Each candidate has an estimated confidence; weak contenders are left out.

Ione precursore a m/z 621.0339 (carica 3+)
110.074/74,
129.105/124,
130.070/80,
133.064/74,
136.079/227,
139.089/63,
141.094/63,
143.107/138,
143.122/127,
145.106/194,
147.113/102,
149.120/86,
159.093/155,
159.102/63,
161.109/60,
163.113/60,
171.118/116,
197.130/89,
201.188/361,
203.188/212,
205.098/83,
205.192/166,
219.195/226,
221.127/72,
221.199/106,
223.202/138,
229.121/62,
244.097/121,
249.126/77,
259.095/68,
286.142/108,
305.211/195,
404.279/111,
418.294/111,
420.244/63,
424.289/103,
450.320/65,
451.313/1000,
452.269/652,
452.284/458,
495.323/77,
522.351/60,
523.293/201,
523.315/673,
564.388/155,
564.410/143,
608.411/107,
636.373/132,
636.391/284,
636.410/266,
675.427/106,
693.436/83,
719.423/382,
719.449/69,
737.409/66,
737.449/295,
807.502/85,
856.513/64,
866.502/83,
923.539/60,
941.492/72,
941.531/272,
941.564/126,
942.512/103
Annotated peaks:
451.313	y1+
523.315	b2+
452.269	y5-NH3++
452.284	b1+
737.449	b4+
941.531	b6+
636.410	b3+
305.211	intact tag
564.410	y2+
286.142	GLD internal
608.411	a3+
675.427	y3-NH3+
424.289	a1+
807.502	y4+
205.098	FG internal
866.502	b5-H2O+
249.126	TF internal
495.323	a2+
221.127	TF-CO internal
719.449	b4-H2O+
229.121	LD internal
923.539	b6-H2O+
Candidates, best first: {"(+304.21)-FALTFGLDQIK(+304.21)": "50%", "(+304.21)-FALTFGLDQLK(+304.21)": "50%"}

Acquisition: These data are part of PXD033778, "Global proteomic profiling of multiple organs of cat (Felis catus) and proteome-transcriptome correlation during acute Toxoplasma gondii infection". Sampled organism(s): Felis catus. Experimental condition: time: 7 days post-infection. The proteins had been digested by trypsin. Mass spectrometer: TripleTOF 5600.